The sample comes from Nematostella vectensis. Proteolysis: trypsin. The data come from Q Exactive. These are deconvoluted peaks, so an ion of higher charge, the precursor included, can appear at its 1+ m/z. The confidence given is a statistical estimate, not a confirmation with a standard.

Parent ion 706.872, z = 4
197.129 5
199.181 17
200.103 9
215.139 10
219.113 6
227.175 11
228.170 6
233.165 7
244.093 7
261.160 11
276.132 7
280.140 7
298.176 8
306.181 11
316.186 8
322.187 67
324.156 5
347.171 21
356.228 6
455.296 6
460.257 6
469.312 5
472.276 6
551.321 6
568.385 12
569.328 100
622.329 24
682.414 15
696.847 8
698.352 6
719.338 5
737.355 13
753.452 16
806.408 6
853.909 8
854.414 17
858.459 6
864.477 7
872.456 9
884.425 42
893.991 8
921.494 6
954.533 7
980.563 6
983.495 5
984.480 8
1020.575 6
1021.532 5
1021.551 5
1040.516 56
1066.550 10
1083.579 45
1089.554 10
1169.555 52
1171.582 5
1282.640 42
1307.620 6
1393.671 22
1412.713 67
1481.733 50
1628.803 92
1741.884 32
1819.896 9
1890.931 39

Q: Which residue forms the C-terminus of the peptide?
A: Arginine, R.

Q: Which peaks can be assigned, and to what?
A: [(200.103, "internal AQ"), (219.113, "y3++"), (228.170, "b2+"), (233.165, "internal IF-CO"), (244.093, "internal NE"), (261.160, "internal IF"), (322.187, "y2+"), (347.171, "internal FAQ"), (356.228, "b3+"), (455.296, "b4+"), (460.257, "internal IFAQ"), (469.312, "internal KQVL"), (568.385, "b5+"), (622.329, "y5+"), (696.847, "y12-H2O++"), (719.338, "y6-H2O+"), (737.355, "y6+"), (884.425, "y7+"), (921.494, "b17++"), (954.533, "b9+"), (983.495, "y8+"), (984.480, "y17-NH3++"), (1040.516, "y9+"), (1066.550, "b10-NH3+"), (1083.579, "b10+"), (1169.555, "y10+"), (1282.640, "y11+"), (1393.671, "y12-NH3+"), (1481.733, "y13+"), (1628.803, "y14+"), (1741.884, "y15+")]

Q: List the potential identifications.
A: {"VKQVLSANNEIFAQIEGVFDGKDFR": "high"}

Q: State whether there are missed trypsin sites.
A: Number missed: 2, directly after K2 and K22.

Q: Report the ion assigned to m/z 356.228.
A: The signal at m/z 356.228 corresponds to b3+, namely the first 3 residues (VKQ), charge 1+.

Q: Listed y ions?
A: y2, y3, y5, y6, y7, y8, y9, y10, y11, y13, y14 and y15.